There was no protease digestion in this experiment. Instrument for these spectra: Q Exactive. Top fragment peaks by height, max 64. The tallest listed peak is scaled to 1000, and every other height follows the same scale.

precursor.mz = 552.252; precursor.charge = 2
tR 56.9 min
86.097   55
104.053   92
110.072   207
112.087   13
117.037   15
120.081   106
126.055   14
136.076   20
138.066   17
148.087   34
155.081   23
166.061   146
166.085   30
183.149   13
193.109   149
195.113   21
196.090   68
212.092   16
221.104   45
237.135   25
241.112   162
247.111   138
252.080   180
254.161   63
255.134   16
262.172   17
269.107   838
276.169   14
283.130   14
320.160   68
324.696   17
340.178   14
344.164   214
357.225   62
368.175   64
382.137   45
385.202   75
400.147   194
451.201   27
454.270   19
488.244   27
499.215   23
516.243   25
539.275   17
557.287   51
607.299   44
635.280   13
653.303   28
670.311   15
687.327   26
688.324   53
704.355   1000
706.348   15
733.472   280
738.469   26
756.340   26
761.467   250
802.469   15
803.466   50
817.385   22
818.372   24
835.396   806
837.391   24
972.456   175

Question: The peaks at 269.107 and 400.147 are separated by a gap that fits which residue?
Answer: A gap of 131.040 fits methionine (M), residue mass 131.040.

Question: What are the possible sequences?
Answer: MHMPRMPGF
Confidence: 0.99

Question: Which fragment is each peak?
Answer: 104.053 (imm(M)), 110.072 (imm(H)), 112.087 (imm(R-NH3)), 120.081 (imm(F)), 155.081 (int(PG)), 166.085 (y1), 241.112 (a2), 254.161 (int(PR)), 269.107 (b2), 320.160 (y3), 344.164 (y6-NH3++), 382.137 (b3-H2O), 385.202 (int(MPR)), 400.147 (b3), 451.201 (y4), 516.243 (int(MPRM)), 539.275 (int(PRMPG)), 607.299 (y5), 653.303 (b5), 687.327 (y6-NH3), 704.355 (y6), 818.372 (y7-NH3), 835.396 (y7), 972.456 (y8)

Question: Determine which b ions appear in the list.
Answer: b2, b3 and b5.

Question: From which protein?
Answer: Enamelin (ENAM, Q9NRM1), residues 42 to 50.

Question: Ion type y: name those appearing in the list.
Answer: y1, y3, y4, y5, y6, y7 and y8.

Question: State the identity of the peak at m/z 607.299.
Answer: The peak at m/z 607.299 is assigned to y5, which represents the last 5 residues (RMPGF), charge 1+.